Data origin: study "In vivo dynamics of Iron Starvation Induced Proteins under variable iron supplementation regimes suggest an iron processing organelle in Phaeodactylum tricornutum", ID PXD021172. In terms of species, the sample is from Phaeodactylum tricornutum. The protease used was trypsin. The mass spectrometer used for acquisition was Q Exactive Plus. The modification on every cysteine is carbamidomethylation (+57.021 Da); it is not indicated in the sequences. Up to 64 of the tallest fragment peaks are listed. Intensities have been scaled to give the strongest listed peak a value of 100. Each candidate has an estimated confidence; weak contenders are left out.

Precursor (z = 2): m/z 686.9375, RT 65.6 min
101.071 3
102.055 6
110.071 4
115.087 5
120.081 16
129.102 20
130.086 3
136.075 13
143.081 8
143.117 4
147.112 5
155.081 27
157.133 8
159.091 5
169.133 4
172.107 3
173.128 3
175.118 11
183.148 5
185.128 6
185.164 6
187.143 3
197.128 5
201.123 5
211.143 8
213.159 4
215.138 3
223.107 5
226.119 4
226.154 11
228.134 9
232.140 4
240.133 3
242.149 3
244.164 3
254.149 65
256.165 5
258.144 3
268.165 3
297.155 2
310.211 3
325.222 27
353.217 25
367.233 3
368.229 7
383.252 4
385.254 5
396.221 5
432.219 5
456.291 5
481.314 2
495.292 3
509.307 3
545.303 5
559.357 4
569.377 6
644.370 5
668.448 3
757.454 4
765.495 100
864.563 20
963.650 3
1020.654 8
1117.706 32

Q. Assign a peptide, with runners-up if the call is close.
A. AALPGVVPVLAPLR
Reliability: 99%

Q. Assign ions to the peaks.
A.
  175.12 y1+
  385.25 y3+
  456.29 y4+
  569.38 y5+
  668.45 y6+
  765.50 y7+
  383.25 y7++
  864.56 y8+
  1020.65 y10+
  1117.71 y11+
  559.36 y11++
  143.08 b2+
  256.17 b3+
  353.22 b4+
  509.31 b6+
  368.23 y3-NH3+
  115.09 a2+
  325.22 a4+
  481.31 a6+
  155.08 int(PG)
  157.13 int(AL-CO)
  169.13 int(VP-CO)
  183.15 int(LP-CO)
  185.13 int(AL)
  185.16 int(VL-CO)
  197.13 int(VP)
  211.14 int(LP)
  213.16 int(VL)
  254.15 int(PGV)
  268.17 int(LPG)
  310.21 int(PVL)
  367.23 int(LPGV)
Apparently also in the isolation window: INIKPQVDKFVFESGNGIIVLAEGR, 4+, precursor 686.63. Ions: b2+ 228.13, y2+ 232.14, y4+ 432.22, y5+ 545.30, y6+ 644.37, y7+ 757.45